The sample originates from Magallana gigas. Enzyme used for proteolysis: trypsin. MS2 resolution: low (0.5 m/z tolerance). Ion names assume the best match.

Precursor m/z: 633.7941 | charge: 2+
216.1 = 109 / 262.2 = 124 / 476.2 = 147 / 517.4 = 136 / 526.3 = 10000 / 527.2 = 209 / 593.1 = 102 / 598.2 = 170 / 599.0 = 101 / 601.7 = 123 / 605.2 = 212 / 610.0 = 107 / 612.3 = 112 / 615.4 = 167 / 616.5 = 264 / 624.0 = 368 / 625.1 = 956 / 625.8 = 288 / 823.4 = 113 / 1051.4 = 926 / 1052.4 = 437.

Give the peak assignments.
  216.1 b2
  262.2 y2
  476.2 y4
  526.3 y9 2+
  605.2 y5
  625.1 precursor-H2O 2+
  625.8 precursor-NH3 2+
  1051.4 y9
  1052.4 y9 iso1

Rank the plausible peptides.
#1 TNPMAM[+15.9949]ETISR | 90%
#2 TNPM[+15.9949]AMETISR | 5%
Same sequence; the site is what is uncertain.

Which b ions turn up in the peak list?
b2.